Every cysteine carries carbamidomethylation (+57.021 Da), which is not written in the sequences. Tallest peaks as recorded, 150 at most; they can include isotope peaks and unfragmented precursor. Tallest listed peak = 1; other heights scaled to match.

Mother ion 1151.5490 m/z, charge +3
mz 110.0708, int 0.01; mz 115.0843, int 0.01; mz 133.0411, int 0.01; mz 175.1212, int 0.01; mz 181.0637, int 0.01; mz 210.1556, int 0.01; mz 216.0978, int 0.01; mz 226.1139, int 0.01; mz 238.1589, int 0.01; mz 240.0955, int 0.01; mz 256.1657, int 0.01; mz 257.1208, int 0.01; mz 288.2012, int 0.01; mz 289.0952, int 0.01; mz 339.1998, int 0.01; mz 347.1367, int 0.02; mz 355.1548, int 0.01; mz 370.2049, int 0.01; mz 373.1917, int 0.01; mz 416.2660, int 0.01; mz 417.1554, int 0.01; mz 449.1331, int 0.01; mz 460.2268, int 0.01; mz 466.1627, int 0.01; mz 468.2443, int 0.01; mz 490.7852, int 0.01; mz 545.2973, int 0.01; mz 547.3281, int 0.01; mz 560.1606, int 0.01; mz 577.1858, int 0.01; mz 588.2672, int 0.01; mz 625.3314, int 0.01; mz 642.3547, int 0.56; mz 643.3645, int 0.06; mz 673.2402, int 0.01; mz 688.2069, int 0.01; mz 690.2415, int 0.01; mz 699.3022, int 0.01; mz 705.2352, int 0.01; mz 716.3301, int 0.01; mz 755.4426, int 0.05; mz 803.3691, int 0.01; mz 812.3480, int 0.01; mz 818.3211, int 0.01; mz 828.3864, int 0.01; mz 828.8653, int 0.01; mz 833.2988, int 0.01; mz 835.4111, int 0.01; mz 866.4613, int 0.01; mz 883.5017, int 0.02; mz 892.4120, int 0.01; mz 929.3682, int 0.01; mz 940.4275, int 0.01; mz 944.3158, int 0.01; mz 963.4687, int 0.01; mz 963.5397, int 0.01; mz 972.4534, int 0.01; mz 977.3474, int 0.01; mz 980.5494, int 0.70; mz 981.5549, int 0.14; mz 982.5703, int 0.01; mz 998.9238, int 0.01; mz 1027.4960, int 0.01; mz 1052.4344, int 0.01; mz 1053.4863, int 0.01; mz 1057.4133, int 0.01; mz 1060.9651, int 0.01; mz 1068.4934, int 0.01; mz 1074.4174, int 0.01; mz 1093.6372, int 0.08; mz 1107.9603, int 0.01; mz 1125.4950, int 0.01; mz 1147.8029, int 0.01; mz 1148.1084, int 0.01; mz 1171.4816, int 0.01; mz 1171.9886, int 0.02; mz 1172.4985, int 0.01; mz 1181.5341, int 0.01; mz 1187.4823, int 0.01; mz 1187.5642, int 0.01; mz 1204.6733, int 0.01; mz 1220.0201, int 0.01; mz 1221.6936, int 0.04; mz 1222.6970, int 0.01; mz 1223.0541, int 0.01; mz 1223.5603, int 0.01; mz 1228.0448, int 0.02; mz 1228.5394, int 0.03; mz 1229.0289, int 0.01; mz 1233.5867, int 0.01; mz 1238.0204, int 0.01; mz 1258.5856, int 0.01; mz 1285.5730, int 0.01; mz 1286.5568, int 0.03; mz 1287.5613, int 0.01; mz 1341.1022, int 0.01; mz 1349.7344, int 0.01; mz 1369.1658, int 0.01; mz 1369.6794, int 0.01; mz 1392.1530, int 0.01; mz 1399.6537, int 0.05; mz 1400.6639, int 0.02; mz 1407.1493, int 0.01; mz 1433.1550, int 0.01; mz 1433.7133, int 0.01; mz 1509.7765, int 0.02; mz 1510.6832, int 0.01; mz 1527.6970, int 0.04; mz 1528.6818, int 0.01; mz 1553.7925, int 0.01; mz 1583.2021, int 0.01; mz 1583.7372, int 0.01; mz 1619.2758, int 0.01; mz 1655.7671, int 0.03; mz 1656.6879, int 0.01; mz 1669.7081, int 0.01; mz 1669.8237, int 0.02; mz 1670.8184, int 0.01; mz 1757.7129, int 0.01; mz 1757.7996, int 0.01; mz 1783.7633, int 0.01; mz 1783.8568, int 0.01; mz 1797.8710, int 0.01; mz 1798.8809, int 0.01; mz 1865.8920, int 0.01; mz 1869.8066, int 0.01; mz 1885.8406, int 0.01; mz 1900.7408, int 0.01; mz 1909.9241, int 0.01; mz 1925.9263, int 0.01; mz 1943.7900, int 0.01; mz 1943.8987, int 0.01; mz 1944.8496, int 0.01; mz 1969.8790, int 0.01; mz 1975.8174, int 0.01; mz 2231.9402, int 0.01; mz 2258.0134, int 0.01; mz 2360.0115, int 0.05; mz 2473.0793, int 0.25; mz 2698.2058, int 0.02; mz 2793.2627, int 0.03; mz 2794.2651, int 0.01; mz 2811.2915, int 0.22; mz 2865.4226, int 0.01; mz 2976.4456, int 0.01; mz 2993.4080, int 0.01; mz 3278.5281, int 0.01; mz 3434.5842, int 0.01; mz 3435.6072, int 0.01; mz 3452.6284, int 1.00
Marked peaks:
175.1212	y_1
288.2012	y_2
416.2660	y_3
545.2973	y_4
642.3547	y_5
755.4426	y_6
883.5017	y_7
980.5494	y_8
490.7852	y_8++
1093.6372	y_9
547.3281	y_9++
1221.6936	y_10
1349.7344	y_11
1509.7765	y_12
1669.8237	y_13
835.4111	y_13++
1797.8710	y_14
1925.9263	y_15
963.4687	y_15++
1027.4960	y_16++
1369.1658	y_22++
1433.1550	y_23++
2993.4080	y_24
1619.2758	y_26++
216.0978	b_2
347.1367	b_3
460.2268	b_4
716.3301	b_6
803.3691	b_7
1187.4823	b_10
1286.5568	b_11
1399.6537	b_12
1527.6970	b_13
1655.7671	b_14
828.3864	b_14++
892.4120	b_15++
1052.4344	b_17++
2231.9402	b_18
2360.0115	b_19
2473.0793	b_20
1285.5730	b_21++
2698.2058	b_22
2811.2915	b_23
1583.2021	b_26++
3278.5281	b_27
625.3314	y_5-NH3
866.4613	y_7-NH3
963.5397	y_8-NH3
1204.6733	y_10-NH3
699.3022	b_6-NH3
1510.6832	b_13-NH3
1107.9603	b_18-NH3++
1171.4816	b_19-H2O++
1171.9886	b_19-NH3++
1228.0448	b_20-H2O++
1228.5394	b_20-NH3++
1341.1022	b_22-NH3++
2793.2627	b_23-H2O
3452.6284	precursor
289.0952	int. QC
339.1998	int. QLP
373.1917	int. QML
417.1554	int. QQC
468.2443	int. QIPE
577.1858	int. QQCC
110.0708	Imm-H
981.5549	y_8 isotope
1172.4985	b_19-NH3++ isotope
1222.6970	y_10 isotope
1287.5613	b_11 isotope
1400.6639	b_12 isotope
1670.8184	y_13 isotope
1798.8809	y_14 isotope
2794.2651	b_23-H2O isotope
Candidate: SQMLQQSSCHVLQQQCCQQLPQIPEQIR
Confidence in the match: 0.50
Alternatives: SQMLQQSSCHVLQQQCCQQLPQIPEQLR - 0.50
The I/L forms fit the peaks equally well.
Precursor neutral mass: 3451.625 Da

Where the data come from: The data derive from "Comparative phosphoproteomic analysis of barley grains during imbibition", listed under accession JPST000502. Conditions of this sample: organism: Hordeum vulgare; strain: Golden Promise; material: embryo; extract: phosphopeptide enrichment (HAMMOC, titania). The protease used was trypsin. Instrument used: TripleTOF 5600.